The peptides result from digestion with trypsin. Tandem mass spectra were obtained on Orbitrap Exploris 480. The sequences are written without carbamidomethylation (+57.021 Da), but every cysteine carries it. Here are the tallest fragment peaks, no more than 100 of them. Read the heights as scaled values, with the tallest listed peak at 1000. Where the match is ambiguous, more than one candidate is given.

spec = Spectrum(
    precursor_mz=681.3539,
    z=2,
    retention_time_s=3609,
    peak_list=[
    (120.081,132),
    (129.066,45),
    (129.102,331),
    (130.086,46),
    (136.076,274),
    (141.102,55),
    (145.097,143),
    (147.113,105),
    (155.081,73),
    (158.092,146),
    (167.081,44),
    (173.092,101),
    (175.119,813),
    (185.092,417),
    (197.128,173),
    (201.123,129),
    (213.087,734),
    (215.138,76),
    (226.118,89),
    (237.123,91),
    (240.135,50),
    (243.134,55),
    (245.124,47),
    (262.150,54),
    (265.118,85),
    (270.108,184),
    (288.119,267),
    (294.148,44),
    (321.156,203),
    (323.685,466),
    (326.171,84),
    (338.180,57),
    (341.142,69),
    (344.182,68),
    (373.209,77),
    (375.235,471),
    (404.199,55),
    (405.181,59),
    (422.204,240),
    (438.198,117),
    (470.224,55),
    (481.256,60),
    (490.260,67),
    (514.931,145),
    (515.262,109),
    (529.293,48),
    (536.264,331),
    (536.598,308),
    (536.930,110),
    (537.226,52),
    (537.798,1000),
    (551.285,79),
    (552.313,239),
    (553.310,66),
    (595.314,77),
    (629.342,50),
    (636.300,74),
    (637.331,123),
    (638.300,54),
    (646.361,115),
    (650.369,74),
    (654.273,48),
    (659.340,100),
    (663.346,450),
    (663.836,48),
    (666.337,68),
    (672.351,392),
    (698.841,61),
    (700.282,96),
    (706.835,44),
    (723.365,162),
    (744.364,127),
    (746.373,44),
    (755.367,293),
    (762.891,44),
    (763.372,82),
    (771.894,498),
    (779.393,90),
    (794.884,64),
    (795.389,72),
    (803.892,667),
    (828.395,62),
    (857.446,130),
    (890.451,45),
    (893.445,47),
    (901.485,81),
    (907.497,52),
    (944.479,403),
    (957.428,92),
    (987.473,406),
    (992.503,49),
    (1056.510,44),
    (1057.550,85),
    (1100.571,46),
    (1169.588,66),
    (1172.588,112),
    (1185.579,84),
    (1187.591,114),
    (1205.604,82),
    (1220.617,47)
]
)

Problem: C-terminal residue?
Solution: Arginine [R].

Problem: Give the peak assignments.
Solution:
175.12  y1
262.15  y2
375.24  y3
490.26  y4
646.36  y5
481.26  y8++
537.80  y9++
595.31  y10++
173.09  b2
288.12  b3
987.47  b9
1187.59  b11
158.09  y1-NH3
245.12  y2-NH3
629.34  y5-NH3
744.36  y6-NH3
857.45  y7-NH3
944.48  y8-NH3
1172.59  y10-NH3
155.08  b2-H2O
270.11  b3-H2O
470.22  b5-H2O
1169.59  b11-H2O
145.10  a2
672.35  precursor-H2O++

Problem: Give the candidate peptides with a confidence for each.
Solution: ATDISLDRDLSR
Conf.: confident, 99%